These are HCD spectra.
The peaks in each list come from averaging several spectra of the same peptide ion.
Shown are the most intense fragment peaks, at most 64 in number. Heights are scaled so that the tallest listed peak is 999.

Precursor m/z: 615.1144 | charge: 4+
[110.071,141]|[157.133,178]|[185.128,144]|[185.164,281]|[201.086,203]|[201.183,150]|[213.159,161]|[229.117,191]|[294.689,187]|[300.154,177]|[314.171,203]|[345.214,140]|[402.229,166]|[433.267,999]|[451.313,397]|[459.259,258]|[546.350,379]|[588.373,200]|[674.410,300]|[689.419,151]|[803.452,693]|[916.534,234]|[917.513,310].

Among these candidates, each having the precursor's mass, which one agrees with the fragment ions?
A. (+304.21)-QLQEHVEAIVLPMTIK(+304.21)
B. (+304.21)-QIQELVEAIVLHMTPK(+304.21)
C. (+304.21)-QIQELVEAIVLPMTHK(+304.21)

C fits best.

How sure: high
Assignments: 433.267 b1; 803.452 b4; 451.313 y1; 546.350 b2; 917.513 y5; 674.410 b3; 185.164 int. LV-CO; 459.259 y5++; 916.534 b5; 314.171 int. EAI; 201.086 int. EA; 588.373 y2; 229.117 int. VE; 294.689 y2++; 157.133 int. AI-CO; 300.154 int. VEA; 213.159 int. LV; 689.419 y3; 185.128 int. AI; 110.071 H immonium; 345.214 y3++